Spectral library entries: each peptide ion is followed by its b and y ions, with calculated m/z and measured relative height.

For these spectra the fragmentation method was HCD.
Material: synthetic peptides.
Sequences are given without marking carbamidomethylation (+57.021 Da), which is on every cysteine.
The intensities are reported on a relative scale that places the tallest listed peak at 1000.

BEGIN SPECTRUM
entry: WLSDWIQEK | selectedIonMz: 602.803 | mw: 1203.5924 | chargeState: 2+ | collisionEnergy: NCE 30
m/z	norm. int.	ion
147.113	130	y1
276.155	40	y2
300.171	170	b2
404.214	190	y3
502.230	40	b4
517.298	130	y4
703.377	250	y5
818.404	100	y6
905.436	1000	y7
1018.520	270	y8
END SPECTRUM

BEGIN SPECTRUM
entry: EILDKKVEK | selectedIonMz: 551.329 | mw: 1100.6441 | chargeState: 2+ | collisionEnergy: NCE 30
m/z	norm. int.	ion
147.113	530	y1
243.134	470	b2
316.211	60	y5(2+)
373.724	80	y6(2+)
471.245	70	b4
486.808	300	y8(2+)
503.319	150	y4
599.340	50	b5
631.414	240	y5
746.441	480	y6
859.525	1000	y7
955.546	150	b8
END SPECTRUM

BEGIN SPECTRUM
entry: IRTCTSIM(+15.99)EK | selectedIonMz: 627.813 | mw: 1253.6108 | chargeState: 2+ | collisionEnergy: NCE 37
m/z	norm. int.	ion
147.113	720	y1
270.192	90	b2
276.155	310	y2
371.240	30	b3
416.721	50	b7(2+)
423.191	260	y3
531.271	110	b4
536.275	30	y4
623.307	40	y5
632.318	140	b5
719.350	1000	b6
724.355	20	y6
832.435	990	b7
979.470	160	b8
985.433	50	y8
1108.513	100	b9
END SPECTRUM

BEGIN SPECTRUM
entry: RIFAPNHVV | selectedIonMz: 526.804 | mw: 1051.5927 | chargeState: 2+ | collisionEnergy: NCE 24
m/z	norm. int.	ion
118.086	10	y1
217.155	40	y2
318.677	20	y6(2+)
354.214	30	y3
418.730	810	b7(2+)
468.257	1000	y4
488.298	30	b4
565.309	20	y5
636.346	30	y6
699.394	130	b6
836.453	100	b7
END SPECTRUM